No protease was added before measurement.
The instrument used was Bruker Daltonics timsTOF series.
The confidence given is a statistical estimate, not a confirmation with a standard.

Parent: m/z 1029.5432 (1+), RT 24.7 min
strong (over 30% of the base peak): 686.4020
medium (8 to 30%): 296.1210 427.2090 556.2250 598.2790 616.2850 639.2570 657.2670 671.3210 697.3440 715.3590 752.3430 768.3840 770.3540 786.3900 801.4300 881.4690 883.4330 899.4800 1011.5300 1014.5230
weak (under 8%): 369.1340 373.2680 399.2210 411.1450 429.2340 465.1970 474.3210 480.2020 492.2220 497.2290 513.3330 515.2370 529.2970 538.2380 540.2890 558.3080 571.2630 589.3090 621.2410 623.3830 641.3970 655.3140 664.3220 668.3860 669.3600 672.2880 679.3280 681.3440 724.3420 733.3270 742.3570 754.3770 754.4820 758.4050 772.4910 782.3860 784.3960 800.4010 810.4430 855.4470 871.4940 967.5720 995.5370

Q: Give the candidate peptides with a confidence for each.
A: EVDPDTILK (confidence 99%)

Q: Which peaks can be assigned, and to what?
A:
686.40  y6
770.35  b7
752.34  b7-H2O
1011.53  p-H2O
883.43  b8
639.26  b6-H2O
801.43  y7
657.27  b6
556.23  b5
427.21  internal-PDTI
669.36  y6-NH3
474.32  y4
784.40  y7-NH3
742.36  a7
855.45  a8
668.39  y6-H2O